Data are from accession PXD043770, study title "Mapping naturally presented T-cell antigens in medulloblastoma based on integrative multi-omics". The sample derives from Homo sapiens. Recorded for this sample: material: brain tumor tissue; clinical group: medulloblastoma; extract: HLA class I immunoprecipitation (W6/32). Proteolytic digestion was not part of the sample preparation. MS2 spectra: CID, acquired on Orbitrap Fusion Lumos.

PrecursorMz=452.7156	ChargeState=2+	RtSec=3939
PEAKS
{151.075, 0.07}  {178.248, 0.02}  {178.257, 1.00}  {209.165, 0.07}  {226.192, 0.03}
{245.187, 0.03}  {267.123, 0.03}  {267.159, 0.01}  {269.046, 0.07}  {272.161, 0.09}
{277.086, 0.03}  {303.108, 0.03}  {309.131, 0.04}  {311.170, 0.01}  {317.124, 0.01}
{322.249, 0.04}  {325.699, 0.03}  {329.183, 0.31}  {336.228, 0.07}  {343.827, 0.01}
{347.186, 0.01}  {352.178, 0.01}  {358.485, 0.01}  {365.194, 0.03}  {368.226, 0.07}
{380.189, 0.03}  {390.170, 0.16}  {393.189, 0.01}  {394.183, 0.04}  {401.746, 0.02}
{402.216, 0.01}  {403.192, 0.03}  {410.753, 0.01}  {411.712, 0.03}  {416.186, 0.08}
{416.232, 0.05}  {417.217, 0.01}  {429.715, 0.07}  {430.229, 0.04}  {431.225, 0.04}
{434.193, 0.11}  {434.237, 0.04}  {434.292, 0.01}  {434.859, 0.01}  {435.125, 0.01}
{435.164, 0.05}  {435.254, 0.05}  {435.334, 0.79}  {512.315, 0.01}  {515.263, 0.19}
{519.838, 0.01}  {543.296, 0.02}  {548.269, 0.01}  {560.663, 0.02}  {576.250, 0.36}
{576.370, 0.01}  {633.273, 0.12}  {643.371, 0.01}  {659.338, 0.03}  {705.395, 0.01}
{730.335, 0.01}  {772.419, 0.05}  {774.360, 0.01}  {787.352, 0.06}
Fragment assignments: 272.16 y3 +PGV; 329.18 y4 +G; 515.26 y5 +W; 277.09 b2 +M(ox)E; 390.17 b3 +L; 576.25 b4 +W; 633.27 b5 +G; 787.35 b7 +PG; 311.17 y4-H2O
Candidate: M(ox)ELWGPGV, 99%
Mods: oxidation on M1; Formula: C41H61N9O12S; Calculated monoisotopic mass: 903.4160 Da; Bond coverage: 5 of 7; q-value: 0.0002; Source protein: Collagen alpha-1(XIV) chain (COL14A1, Q05707); Neutral mass: 903.417 Da; Order taken from the database: M1-E2, P6-G7